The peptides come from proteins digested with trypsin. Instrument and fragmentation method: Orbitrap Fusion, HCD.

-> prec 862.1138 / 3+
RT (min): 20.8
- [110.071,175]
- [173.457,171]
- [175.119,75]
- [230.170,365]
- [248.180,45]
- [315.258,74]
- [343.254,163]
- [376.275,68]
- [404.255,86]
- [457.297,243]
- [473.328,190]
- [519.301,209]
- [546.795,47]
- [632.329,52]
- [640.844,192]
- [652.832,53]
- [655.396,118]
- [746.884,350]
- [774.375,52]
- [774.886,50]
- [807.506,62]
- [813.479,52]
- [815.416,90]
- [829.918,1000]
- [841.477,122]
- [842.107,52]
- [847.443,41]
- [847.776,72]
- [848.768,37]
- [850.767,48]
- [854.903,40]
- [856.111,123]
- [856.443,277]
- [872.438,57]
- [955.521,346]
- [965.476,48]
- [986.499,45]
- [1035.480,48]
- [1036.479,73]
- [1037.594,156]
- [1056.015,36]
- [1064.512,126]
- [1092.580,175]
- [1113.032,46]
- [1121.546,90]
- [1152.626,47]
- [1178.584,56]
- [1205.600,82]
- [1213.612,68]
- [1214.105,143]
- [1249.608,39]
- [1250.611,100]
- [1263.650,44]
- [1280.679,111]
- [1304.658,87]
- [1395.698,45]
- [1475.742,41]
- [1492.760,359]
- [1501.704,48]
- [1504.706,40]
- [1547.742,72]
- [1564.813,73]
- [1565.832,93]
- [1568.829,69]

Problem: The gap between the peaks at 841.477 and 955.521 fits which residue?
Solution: The gap amounts to 114.044; the matching residue is asparagine (N) at residue mass 114.043.

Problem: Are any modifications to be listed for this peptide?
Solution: Yes, the peptide bears a TMT 6/10/11-plex tag on the N-terminus and a TMT 6/10/11-plex tag on K17.

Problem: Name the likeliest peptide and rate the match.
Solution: [TMT6plex]-LNPTWNHPDQDTEAGFK[TMT6plex]R
Reliability: confident

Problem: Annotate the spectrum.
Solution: 110.071 immonium H; 175.119 y1; 230.170 whole tag; 315.258 a1; 343.254 b1; 404.255 y5++; 457.297 b2; 519.301 y7++; 546.795 b7++; 632.329 y9-NH3++; 640.844 y9++; 652.832 b9++; 655.396 b4; 746.884 y11++; 774.375 b11++; 807.506 y5; 813.479 a5; 815.416 y12++; 841.477 b5; 856.111 p-H2O+++; 856.443 p-NH3+++; 872.438 y13++; 955.521 b6; 965.476 y14++; 1037.594 y7; 1056.015 y16-NH3++; 1092.580 b7; 1113.032 y17-NH3++; 1121.546 y17++; 1152.626 y8; 1263.650 y9-NH3; 1280.679 y9; 1304.658 b9; 1395.698 y10; 1475.742 y11-NH3; 1492.760 y11; 1547.742 b11

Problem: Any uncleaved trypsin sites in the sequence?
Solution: The chain stayed uncut after K17, which makes 1.

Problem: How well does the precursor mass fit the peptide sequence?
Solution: Error -1.5 ppm vs. calculated m/z 862.1151.

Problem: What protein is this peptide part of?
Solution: MYG1 exonuclease (MYG1, Q9HB07), residues 202 to 219.

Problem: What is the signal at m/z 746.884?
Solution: m/z 746.884 is y11++: the last 11 residues (PDQDTEAGFKR), charge 2+.